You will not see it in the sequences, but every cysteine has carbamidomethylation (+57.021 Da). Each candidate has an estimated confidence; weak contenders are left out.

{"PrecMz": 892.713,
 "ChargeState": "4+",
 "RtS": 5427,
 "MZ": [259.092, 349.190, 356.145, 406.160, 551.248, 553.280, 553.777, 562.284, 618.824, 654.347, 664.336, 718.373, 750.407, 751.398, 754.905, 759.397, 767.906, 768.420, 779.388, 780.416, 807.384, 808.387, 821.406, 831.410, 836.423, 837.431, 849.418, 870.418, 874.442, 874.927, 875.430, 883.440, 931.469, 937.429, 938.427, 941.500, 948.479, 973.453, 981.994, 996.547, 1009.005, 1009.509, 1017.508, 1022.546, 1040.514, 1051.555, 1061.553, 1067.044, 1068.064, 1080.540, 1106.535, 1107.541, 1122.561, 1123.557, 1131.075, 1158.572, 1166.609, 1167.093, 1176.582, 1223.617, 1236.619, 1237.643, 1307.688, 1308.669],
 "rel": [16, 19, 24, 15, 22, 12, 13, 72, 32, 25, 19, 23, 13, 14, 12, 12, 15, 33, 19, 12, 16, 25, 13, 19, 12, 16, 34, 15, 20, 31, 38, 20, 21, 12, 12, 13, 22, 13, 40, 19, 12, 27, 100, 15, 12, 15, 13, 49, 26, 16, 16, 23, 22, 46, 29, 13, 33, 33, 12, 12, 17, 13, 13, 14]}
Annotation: none
Likeliest peptide: not identified
Observed mass: 3566.823 Da

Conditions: This sample is of Mus musculus origin. The sample: strain: C57BL/6; material: jejunum enterocytes. Peptides were generated by digestion with trypsin. Fragmented using HCD.